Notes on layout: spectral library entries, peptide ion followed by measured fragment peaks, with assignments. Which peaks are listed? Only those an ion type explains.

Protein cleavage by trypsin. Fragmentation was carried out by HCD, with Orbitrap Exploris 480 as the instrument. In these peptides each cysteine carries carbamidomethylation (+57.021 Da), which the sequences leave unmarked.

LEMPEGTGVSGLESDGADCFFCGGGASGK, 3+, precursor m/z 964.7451
```text
840.365:100 y9+
693.299:98 y8+
243.134:77 b2+
533.267:73 y7+
120.081:52 Imm-F
1262.491:52 y12+
987.438:46 y10+
1147.461:39 y11+
291.167:38 y3+
914.431:37 b9+
215.139:32 a2+
204.134:27 y2+
1390.548:26 y14+
758.345:18 b7+
476.249:18 y6+
1592.610:17 y16+
896.418:17 b9-H2O+
1171.578:16 b12+
147.113:15 y1+
1001.478:14 b10+
374.175:14 b3+
541.262:14 internal PEGTGV
419.226:13 y5+
133.043:13 Imm-C(cam)
362.204:13 y4+
1058.485:13 b11+
244.093:12 internal DGA
740.336:11 b7-H2O+
129.102:11 y1-H2O+
1300.605:10 b13+
1505.556:9 y15+
1372.564:9 y14-H2O+
815.361:9 b8+
1040.489:9 b11-H2O+
```
Estimated confidence: 0.99

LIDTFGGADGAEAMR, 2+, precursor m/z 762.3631
```text
934.404:100 y10+
199.180:57 a2+
1297.548:50 y13+
1081.472:38 y11+
877.380:26 y9+
227.175:24 b2+
634.297:23 y6+
1182.519:20 y12+
749.323:16 y7+
753.359:15 p-H2O++
175.119:15 y1+
342.202:15 b3+
443.249:12 b4+
120.081:12 Imm-F
217.081:10 internal DT
820.362:10 y8+
425.241:8 b4-H2O+
346.140:7 internal DTF-H2O
306.159:7 y2+
377.198:5 y3+
572.307:4 b5-H2O+
364.150:4 internal DTF
506.238:4 y4+
477.237:4 internal IDTF
229.118:4 internal ID
312.155:4 internal IDT-H2O
541.238:3 y11++
330.166:3 internal IDT
```
Estimated confidence: 0.99

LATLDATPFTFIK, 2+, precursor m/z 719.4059
```text
1039.544:100 y9+
752.433:60 y6+
185.128:50 b2+
286.176:43 b3+
187.144:43 internal TL-CO
924.517:39 y8+
1152.627:31 y10+
853.480:30 y7+
157.133:28 a2+
268.165:26 b3-H2O+
1253.677:24 y11+
215.138:20 internal TL
120.081:15 Imm-F
330.166:14 internal TLD
147.113:13 y1+
381.250:9 b4-H2O+
618.833:9 y11-NH3++
1021.533:8 y9-H2O+
173.092:8 internal AT
508.311:8 y4+
401.203:7 internal ATLD
197.128:7 internal TL-H2O
129.102:7 y1-H2O+
407.264:7 y3+
1324.715:6 y12+
496.274:6 b5-H2O+
260.197:6 y2+
201.123:6 internal LD-CO
130.086:5 y1-NH3+
514.284:5 b5+
229.117:5 internal LD
567.307:5 b6-H2O+
493.241:4 internal PFTF
```
Estimated confidence: 0.99

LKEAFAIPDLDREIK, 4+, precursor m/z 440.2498
```text
493.268:100 b9++
660.370:59 b6+
120.081:55 Imm-F
147.112:28 y1+
129.102:25 y1-H2O+
888.478:24 y7+
726.342:19 internal PDLDRE
213.087:19 internal PD
773.451:19 b7+
260.196:18 y2+
130.086:15 y1-NH3+
201.123:15 internal DL-CO
157.133:14 internal AI-CO
185.092:8 internal PD-CO
387.228:7 b7++
419.191:7 internal EAFA
985.533:7 b9+
632.377:6 a6+
329.181:6 y8+++
545.338:6 y4+
589.335:6 b5+
549.815:5 b10++
102.055:5 Imm-E
442.267:5 b4+
185.128:5 internal AI
444.741:5 y7++
348.154:4 internal EAF
642.363:4 b6-H2O+
229.117:4 internal DL
201.085:3 internal EA
```
Estimated confidence: 0.99

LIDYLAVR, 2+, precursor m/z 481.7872
```text
736.398:100 y6+
199.180:68 a2+
621.371:22 y5+
849.484:14 y7+
227.175:12 b2+
175.119:9 y1+
458.308:8 y4+
345.224:7 y3+
342.202:7 b3+
392.180:4 internal IDY
143.118:3 internal AV-CO
136.075:3 Imm-Y
171.112:3 internal AV
279.097:2 internal DY
229.118:2 internal ID
274.187:2 y2+
328.198:2 y3-NH3+
251.102:2 internal DY-CO
201.123:2 internal ID-CO
718.392:1 y6-H2O+
158.092:1 y1-NH3+
```
Estimated confidence: 0.99